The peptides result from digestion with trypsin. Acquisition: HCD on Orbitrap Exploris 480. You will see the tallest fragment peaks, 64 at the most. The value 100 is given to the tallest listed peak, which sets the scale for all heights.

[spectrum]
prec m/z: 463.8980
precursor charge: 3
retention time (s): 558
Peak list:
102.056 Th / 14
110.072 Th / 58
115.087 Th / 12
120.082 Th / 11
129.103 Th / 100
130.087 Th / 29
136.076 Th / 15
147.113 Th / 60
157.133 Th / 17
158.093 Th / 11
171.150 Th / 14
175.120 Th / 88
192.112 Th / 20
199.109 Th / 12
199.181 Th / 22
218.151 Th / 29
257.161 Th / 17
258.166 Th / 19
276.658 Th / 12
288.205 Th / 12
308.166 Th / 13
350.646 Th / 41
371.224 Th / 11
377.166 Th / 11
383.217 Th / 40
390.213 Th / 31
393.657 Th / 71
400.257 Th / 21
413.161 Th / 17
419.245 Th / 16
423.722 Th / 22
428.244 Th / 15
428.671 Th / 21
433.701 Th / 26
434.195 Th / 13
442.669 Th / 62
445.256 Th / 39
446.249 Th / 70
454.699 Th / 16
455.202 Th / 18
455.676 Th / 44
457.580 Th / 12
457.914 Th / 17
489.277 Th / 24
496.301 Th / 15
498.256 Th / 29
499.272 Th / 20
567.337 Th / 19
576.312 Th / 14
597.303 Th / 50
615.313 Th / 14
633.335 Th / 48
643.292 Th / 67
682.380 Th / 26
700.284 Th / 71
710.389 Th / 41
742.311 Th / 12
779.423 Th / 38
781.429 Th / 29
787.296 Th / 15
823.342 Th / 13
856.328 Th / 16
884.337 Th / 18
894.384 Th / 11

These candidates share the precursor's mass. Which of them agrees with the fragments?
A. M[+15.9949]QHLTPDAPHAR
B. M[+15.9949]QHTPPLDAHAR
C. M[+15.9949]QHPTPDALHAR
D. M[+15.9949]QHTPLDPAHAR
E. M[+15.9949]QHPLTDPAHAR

C fits best.

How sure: 0.99
Fragment matches: {"y1+": 175.120, "immonium H": 110.072, "y3+": 383.217, "y7+": 779.423, "y7++": 390.213, "y3++": 192.112, "y5+": 567.337, "b3+": 413.161, "y4+": 496.301, "b7+": 823.342, "y1-NH3+": 158.093, "b8+": 894.384}